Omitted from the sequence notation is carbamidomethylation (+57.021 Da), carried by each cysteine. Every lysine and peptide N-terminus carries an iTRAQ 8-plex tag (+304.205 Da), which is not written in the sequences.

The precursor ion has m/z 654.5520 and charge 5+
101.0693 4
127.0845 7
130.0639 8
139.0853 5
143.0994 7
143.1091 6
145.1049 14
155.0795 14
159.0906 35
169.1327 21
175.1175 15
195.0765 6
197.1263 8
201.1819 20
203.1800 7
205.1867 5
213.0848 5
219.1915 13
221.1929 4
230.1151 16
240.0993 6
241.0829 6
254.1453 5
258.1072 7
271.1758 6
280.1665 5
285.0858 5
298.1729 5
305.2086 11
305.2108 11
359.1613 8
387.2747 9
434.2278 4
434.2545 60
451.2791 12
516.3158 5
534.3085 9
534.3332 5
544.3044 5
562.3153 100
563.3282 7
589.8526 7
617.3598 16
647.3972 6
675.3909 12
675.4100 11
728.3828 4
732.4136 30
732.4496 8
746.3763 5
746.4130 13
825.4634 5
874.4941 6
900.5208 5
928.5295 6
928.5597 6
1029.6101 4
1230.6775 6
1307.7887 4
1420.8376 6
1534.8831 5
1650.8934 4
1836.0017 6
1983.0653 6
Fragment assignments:
  175.12 y1
  387.27 y3
  516.32 y4
  617.36 y5
  746.41 y6
  589.85 y7^2+
  1420.84 y9
  1534.88 y10
  825.46 y11^2+
  1836.00 y12
  1983.07 y13
  434.25 b1
  562.32 b2
  675.39 b3
  732.41 b4
  928.53 b6
  271.18 y2-17
  728.38 y6-18
  544.30 b2-18
  534.31 a2
  647.40 a3
  230.12 int. TQ
  240.10 int. QE-18
  258.11 int. QE
  159.09 immonium W
  305.21 cleaved tag
Interpretation: EQIGPVTQEFWDNLEKETEVLR
Match probability: 0.99
Molecular formula: C132[13C]14H230N36[15N]2O46
Calculated monoisotopic mass: 3267.7237 Da
Precursor mass error: -0.0 ppm
Bonds covered: 16 of 21
Source protein: Apolipoprotein A-I (APOA1, A0ABI7YH13)
Species: Felis catus
Order taken from the database: P5-V6, T7-E9, L14-E15, V20-L21

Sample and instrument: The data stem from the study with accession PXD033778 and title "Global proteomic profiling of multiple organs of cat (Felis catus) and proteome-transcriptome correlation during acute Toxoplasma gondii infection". In terms of species, the sample is from Felis catus. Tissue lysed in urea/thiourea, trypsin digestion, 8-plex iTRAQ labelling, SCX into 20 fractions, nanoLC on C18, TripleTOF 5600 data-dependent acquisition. Enzyme: trypsin. Analysis was carried out on TripleTOF 5600.